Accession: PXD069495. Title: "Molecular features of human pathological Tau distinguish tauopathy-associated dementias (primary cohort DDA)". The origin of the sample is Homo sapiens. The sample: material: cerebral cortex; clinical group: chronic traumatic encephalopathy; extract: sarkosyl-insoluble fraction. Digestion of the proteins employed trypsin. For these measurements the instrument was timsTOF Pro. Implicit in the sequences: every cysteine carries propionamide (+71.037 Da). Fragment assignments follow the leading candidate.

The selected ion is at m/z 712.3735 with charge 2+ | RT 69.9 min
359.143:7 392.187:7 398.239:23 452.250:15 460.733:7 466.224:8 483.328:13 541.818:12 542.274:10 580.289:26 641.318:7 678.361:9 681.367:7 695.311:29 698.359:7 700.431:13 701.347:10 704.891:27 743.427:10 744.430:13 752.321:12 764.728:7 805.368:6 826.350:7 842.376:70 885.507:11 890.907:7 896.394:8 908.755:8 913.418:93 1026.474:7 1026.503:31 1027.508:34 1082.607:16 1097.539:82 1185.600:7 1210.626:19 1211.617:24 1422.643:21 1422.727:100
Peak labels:
580.289 → y4
695.311 → y5 +D
842.376 → y6 +F
913.418 → y7 +A
1026.503 → y8 +L
1097.539 → y9 +A
1210.626 → y10 +I
398.239 → b4
896.394 → y7-17
1027.508 → y8+i
Proposed peptides:
  NVIALAFDYNQR [0.99]
Mods: none | Elemental formula: C64H98N18O19 | Calculated monoisotopic mass: 1422.7256 Da | Error: +4.8 ppm | Share of listed intensity explained: 50% | Cleavages seen: 7 of 11 | Organism: Homo sapiens | Observed mass: 1422.732 Da | Order taken from the database: N1-V2, Y9-R12